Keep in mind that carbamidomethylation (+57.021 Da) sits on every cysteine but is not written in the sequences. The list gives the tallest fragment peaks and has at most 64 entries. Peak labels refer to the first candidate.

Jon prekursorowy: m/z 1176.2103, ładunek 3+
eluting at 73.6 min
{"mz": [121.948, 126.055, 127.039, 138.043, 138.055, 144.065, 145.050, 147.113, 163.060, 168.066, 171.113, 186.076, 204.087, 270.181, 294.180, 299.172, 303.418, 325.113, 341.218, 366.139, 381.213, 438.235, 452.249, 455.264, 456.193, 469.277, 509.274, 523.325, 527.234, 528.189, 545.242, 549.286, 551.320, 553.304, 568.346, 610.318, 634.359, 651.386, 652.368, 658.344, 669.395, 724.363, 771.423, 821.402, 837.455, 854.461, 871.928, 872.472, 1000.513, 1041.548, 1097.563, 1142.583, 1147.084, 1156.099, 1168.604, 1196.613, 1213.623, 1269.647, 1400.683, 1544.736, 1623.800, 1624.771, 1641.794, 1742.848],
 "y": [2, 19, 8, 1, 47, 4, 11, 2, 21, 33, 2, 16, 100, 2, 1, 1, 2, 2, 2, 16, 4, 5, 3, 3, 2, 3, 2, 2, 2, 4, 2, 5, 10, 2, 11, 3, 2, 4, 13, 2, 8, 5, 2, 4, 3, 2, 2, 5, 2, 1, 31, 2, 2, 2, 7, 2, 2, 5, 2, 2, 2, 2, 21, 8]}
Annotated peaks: -
Candidates, best first: unidentified
Observed mass: 3525.609 Da

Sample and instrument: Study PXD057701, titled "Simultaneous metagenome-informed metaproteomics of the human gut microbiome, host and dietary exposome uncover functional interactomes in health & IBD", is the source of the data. The study covers Homo sapiens and Mus musculus. Protease for the digest: trypsin. Method used for fragmentation: HCD.